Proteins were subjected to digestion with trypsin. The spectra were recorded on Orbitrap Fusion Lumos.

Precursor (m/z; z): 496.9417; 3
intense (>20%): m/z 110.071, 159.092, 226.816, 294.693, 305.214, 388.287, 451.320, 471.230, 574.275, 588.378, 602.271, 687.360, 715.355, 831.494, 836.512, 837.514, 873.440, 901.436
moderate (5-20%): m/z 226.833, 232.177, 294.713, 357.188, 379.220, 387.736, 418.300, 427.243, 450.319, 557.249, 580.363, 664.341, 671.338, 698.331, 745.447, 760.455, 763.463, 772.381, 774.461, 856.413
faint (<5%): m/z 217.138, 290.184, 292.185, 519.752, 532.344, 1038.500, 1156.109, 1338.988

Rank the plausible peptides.
#1 RAENMLWHK(+304.21) (0.98)

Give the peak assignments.
451.320 y1, 588.378 y2, 294.693 y2^2+, 774.461 y3, 387.736 y3^2+, 357.188 b3, 471.230 b4, 602.271 b5, 715.355 b6, 901.436 b7, 1038.500 b8, 519.752 b8^2+, 379.220 y3-NH3^2+, 698.331 b6-NH3, 574.275 a5, 687.360 a6, 873.440 a7, 110.071 immonium H, 159.092 immonium W, 305.214 tag ion

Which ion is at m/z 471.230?
The annotation at m/z 471.230 is b4, which stands for the first 4 residues (RAEN), charge 1+.

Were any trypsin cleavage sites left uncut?
n = 1; after R1.

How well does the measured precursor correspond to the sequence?
theoretical_mz=496.9403; error=+2.7 ppm.

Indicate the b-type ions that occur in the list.
b3, b4, b5, b6, b7 and b8.